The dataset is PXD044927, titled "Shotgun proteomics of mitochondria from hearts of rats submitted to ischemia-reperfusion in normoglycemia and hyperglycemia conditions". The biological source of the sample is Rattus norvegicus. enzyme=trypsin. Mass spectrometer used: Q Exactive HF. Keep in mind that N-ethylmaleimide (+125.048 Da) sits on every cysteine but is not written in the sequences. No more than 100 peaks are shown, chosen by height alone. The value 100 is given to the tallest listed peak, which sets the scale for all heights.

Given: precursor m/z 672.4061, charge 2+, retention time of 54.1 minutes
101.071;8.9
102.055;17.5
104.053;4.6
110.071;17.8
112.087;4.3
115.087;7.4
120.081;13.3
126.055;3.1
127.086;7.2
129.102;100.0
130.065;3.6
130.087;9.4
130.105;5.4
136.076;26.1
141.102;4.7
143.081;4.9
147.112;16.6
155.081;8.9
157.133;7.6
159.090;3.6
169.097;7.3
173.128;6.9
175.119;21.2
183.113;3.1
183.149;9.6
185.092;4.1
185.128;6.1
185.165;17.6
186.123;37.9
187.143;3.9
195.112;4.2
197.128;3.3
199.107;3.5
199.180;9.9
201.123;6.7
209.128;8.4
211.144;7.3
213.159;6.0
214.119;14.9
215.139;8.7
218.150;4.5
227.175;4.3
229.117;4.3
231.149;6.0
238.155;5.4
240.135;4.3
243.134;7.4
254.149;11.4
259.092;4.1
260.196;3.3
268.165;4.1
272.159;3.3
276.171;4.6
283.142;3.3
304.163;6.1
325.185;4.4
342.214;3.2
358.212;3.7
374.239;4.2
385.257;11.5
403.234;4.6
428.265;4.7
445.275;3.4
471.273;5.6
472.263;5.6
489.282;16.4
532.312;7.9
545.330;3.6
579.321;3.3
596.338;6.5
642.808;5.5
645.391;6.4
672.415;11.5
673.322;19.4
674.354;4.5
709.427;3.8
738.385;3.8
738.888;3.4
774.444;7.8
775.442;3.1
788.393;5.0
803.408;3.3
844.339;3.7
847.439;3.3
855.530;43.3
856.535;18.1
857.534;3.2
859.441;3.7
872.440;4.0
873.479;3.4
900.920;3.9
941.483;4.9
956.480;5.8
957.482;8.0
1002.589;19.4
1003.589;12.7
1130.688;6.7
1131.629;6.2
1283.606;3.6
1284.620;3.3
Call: NVKFPILSANIK
Probability correct: 99%
Modified residues: none
Chemical formula: C63H106N16O16
Precursor error: +0.3 ppm
Intensity explained: 45%
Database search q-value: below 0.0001
Protein's organism: Rattus norvegicus
Neutral mass: 1342.798 Da
Annotation: imm(F) (120.08), y(1)-H2O (129.10), y(1)-NH3 (130.09), y(1)-H2O isotope (130.11), y(1) (147.11), a(2) (186.12), b(2) (214.12), LSA-H2O internal (254.15), y(2) (260.20), LSA internal (272.16), b(3)-NH3 (325.19), b(3) (342.21), FPI internal (358.21), y(3) (374.24), y(8)^2 (428.27), y(4) (445.28), b(4)-H2O (471.27), b(4) (489.28), y(5) (532.31), PILSAN internal (596.34), y(6) (645.39), y(8) (855.53), y(8) isotope (856.54), y(8) 2nd isotope (857.53), y(9) (1002.59), y(9) isotope (1003.59), y(10) (1130.69)